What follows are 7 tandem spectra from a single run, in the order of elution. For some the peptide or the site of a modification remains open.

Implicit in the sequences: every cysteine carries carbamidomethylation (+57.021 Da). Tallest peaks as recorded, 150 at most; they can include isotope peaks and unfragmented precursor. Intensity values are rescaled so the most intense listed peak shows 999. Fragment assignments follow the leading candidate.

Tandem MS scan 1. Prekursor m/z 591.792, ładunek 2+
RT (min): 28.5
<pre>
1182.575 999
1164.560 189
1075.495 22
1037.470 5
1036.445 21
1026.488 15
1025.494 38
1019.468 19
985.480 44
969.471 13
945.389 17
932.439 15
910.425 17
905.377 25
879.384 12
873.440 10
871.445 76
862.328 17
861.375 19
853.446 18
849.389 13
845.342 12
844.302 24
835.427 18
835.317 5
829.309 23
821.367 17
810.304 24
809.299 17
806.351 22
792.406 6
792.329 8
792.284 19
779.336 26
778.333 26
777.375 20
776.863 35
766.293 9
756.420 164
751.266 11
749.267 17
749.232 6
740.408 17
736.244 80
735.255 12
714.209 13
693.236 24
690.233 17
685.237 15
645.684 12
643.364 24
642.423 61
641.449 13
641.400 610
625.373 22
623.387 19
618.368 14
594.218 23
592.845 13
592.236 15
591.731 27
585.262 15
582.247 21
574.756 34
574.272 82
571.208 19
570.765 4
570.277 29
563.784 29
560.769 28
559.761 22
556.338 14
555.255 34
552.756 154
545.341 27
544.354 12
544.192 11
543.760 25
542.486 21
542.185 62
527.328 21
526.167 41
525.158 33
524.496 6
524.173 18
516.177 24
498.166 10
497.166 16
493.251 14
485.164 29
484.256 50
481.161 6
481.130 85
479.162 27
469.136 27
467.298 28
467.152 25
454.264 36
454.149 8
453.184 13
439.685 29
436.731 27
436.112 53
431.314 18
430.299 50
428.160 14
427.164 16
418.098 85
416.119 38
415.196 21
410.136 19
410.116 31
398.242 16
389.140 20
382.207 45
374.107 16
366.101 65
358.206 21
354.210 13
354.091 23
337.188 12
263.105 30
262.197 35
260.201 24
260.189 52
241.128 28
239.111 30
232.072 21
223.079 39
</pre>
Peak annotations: y2 +LK at 260.201 | y4 +GL at 430.299 | y5 +N at 544.354 | y6 +P at 641.400 | y7 +D at 756.420 | y8 +D at 871.445 | y9 +N at 985.480 | y9++ at 493.251 | b5 at 427.164 | b6 +D at 542.185 | b9 +PNG at 810.304 | y5-NH3 at 527.328 | y8-H2O at 853.446 | y10-NH3 at 1025.494 | b5-NH3 at 410.136 | b6-H2O at 524.173 | b6-NH3 at 525.158 | b8-NH3 at 736.244 | b9-H2O at 792.284 | b10-H2O at 905.377 | p at 1182.575 | PNGL internal at 382.207 | NGLL internal at 398.242
Possible peptides:
* GT[Dehydrated]GNDDPNGLLK 85%
Elemental formula: C49H79N15O19; Calculated monoisotopic mass: 1181.5677 Da; Intensity explained: 47%; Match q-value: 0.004

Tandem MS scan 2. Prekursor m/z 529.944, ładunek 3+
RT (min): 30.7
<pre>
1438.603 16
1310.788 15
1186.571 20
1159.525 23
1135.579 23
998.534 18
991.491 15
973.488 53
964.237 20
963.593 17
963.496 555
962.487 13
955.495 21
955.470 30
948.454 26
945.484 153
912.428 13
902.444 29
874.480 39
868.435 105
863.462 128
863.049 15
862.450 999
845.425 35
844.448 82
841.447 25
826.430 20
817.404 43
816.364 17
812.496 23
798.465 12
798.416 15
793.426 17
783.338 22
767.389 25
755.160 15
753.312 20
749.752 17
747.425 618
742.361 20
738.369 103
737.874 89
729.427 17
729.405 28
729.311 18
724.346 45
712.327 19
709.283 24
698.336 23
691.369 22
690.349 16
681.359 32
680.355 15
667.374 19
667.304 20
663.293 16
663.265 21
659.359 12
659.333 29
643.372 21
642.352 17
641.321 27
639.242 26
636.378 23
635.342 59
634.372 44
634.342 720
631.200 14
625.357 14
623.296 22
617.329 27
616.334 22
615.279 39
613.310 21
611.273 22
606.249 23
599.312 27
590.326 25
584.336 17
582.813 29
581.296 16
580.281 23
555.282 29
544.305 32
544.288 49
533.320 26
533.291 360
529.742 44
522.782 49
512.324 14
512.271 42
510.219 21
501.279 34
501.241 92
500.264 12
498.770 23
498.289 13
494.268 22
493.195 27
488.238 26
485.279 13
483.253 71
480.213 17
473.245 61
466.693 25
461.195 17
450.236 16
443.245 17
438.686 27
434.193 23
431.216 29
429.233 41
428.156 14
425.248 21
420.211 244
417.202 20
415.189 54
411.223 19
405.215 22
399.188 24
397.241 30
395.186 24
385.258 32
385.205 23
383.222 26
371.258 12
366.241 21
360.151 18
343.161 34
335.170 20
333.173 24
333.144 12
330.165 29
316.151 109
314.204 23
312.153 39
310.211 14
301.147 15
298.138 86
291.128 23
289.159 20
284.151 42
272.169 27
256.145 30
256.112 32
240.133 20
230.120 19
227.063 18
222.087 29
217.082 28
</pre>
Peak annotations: y2 +NR at 289.159 | y4 +PD at 501.241 | y5 +N at 615.279 | y8 +PGV at 868.435 | y9++ +K at 498.770 | y12++ +SLY at 680.355 | y13++ +N[Deamidated] at 737.874 | b3 +IN[Deamidated]S at 316.151 | b4 +L at 429.233 | b8 at 874.480 | b10++ +VN at 544.288 | b3-H2O at 298.138 | b4-H2O at 411.223 | b12-H2O++ at 641.321 | b13-H2O++ at 698.336 | y13++ 13C at 738.369
Possible peptides:
* IN[Deamidated]SLYKPGVNPDNR 35%

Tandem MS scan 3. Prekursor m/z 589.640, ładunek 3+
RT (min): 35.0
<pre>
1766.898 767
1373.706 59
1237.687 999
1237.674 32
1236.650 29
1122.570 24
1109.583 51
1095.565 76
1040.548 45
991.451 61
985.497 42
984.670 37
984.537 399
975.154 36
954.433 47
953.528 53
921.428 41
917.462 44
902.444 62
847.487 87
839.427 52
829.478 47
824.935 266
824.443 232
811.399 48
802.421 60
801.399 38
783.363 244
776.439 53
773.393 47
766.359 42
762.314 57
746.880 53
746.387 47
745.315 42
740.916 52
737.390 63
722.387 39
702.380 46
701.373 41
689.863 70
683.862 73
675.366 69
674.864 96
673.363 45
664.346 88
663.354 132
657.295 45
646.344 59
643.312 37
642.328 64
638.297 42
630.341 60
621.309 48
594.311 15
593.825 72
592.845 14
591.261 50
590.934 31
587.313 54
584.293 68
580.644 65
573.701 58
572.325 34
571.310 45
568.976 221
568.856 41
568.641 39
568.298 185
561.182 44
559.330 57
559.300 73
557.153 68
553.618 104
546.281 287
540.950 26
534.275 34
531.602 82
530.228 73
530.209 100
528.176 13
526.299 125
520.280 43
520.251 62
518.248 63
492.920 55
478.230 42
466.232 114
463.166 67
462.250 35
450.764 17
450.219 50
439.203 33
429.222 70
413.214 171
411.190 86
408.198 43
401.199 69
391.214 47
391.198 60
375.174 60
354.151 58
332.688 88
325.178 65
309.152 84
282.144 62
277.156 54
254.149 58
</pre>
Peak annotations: y3 +HEK at 413.214 | y4 +I at 526.299 | y5 +H at 663.354 | y6 +I at 776.439 | y7 +A at 847.487 | y8 +H at 984.537 | y11 +PGV at 1237.674 | y12++ +E at 683.862 | b5 at 530.228 | b8 +PGV at 783.363 | b10 +HA at 991.451 | b12++ +IH at 621.309 | b14++ +IH at 746.387 | y5-NH3 at 646.344 | y7-H2O at 829.478 | y12-H2O++ at 674.864 | b5-CH4SO at 466.232 | b11-CH4SO at 1040.548 | p at 1766.898 | y12-H2O++ 13C at 675.366
Possible peptides:
* M[Oxidation]T[Dehydrated]GLEPGVHAIHIHEK 65%
* M[Oxidation]TGLE[Dehydrated]PGVHAIHIHEK 20%

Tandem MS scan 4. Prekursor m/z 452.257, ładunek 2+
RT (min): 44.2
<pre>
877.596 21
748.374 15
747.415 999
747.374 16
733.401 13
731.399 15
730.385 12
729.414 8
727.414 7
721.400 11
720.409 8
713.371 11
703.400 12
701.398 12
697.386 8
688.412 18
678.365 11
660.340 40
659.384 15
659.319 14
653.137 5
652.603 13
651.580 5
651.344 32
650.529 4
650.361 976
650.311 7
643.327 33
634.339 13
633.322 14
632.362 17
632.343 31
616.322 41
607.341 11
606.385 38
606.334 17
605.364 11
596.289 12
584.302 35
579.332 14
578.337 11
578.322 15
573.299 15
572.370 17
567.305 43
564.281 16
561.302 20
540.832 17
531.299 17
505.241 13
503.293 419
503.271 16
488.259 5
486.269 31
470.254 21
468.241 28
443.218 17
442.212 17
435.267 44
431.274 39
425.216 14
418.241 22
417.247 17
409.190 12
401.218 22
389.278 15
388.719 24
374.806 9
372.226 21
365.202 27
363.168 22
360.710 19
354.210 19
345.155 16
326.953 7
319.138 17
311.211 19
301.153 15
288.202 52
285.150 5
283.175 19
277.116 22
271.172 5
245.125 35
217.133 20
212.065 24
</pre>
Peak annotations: y2 +LR at 288.202 | y4 +NT at 503.293 | y5 +F at 650.361 | y6 +P at 747.415 | b4 at 401.218 | y3-NH3 at 372.226 | y4-NH3 at 486.269 | y6-NH3 at 730.385 | y6-H2O++ at 365.202 | FNT-H2O internal at 345.155 | FNT internal at 363.168 | PFNTL internal at 573.299
Possible peptides:
* GVPFNTLR 95%
Elemental formula: C41H66N12O11; Calculated monoisotopic mass: 902.4974 Da; Intensity explained: 67%; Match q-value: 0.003; Cleavage: one end was not made by the enzyme

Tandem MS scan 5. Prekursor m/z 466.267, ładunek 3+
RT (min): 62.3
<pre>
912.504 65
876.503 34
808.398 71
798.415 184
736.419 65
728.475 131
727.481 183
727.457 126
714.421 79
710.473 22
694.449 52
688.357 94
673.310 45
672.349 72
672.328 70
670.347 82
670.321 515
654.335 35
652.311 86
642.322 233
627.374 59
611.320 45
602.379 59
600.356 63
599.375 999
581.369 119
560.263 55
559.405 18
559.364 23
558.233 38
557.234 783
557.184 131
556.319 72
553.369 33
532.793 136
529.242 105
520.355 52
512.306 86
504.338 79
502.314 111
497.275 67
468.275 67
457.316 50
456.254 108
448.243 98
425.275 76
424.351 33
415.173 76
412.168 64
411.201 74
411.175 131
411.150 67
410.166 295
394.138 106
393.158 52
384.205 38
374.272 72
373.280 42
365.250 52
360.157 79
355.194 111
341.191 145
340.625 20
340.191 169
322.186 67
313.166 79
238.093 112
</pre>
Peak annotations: y3 +LLK at 373.280 | y5 +PE at 599.375 | y10++ at 600.356 | b4 at 410.166 | b5 +F at 557.234 | b6 +L at 670.321 | b7 +K at 798.415 | b8++ +P at 448.243 | y5-H2O at 581.369 | b6-H2O at 652.311 | a5 at 529.242 | a6 at 642.322 | KPE internal at 355.194 | PDF internal at 360.157 | b5 13C at 558.233
Possible peptides:
* QS[Dehydrated]PDFLKPELLK 80%

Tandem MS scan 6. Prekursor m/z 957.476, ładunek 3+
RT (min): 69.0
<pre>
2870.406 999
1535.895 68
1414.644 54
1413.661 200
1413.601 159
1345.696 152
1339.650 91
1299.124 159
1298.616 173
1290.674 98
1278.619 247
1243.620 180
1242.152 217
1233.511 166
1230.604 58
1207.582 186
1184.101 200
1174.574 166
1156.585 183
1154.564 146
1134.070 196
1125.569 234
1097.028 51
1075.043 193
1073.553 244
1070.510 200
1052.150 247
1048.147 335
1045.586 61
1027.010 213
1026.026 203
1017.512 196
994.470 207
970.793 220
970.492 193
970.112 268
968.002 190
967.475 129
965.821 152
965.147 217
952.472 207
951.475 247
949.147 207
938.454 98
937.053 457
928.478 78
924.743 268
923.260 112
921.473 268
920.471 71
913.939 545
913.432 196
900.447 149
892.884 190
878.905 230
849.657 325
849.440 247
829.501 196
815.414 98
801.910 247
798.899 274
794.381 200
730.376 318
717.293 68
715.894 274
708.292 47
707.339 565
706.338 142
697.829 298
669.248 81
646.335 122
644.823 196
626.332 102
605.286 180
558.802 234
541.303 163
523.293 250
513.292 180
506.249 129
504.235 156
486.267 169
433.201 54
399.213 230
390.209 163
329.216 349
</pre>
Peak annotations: y4 at 433.201 | y5 +A at 504.235 | y6 +T at 605.286 | y7 +T at 706.338 | y9 +TI at 920.471 | y11 +YA at 1154.564 | y13 +GS at 1298.616 | y19++ at 913.432 | b3 +KFN at 390.209 | b9 at 1045.586 | b9++ at 523.293 | b10++ +A at 558.802 | b12++ +N[Deamidated]G at 644.823 | b13 +G at 1345.696 | b16++ +LNG at 815.414 | b23++ at 1184.101 | y14-H2O++ at 697.829 | y22-H2O++ at 1075.043 | b4-NH3 at 486.267 | b8-H2O at 928.478 | b19-NH3++ at 967.475 | b20-H2O++ at 1017.512 | p-H2O+++ at 951.475 | p at 2870.406
Possible peptides:
* KFNLSNEIVAN[Deamidated]GGLNGSYATITTADGNK 45%
* KFNLSNEIVANGGLN[Deamidated]GSYATITTADGNK 40%

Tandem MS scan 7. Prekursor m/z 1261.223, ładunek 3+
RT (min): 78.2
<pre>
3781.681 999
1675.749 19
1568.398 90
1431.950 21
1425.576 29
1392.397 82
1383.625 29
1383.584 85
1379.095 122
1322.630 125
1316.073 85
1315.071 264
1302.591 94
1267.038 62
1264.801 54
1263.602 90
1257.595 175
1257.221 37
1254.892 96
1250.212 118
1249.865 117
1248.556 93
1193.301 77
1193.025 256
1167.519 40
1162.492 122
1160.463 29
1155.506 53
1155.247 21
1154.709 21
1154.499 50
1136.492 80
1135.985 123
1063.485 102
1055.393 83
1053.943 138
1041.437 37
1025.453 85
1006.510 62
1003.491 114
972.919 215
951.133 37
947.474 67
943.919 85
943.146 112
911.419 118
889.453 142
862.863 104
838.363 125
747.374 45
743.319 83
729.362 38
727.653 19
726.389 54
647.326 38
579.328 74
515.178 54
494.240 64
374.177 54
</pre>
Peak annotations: y5 at 579.328 | y6 +F at 726.389 | y7 +Y at 889.453 | y9 +GG at 1003.491 | y18++ at 943.919 | y20++ +YG at 1053.943 | y25++ at 1379.095 | b7 at 747.374 | b9 +YD at 1025.453 | b10 +Q[Deamidated] at 1154.499 | b14 at 1675.749 | y16-H2O++ at 862.863 | b7-H2O at 729.362 | b10 13C at 1155.506
Possible peptides:
* VMTINSTYDQ[Deamidated]PFNYYGGSGTDDTSYGGYFGYALR 40%
* VMTINSTYDQPFN[Deamidated]YYGGSGTDDTSYGGYFGYALR 35%

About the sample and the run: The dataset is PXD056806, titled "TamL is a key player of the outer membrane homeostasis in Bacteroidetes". The sample originates from Flavobacterium johnsoniae. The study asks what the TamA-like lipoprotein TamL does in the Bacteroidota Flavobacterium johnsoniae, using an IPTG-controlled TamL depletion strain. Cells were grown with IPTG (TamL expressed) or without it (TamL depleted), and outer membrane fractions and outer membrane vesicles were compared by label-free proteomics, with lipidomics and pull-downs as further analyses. Recorded for this sample: medium: CYE medium. For digestion, trypsin was used. The mass spectrometer used for acquisition was timsTOF Pro.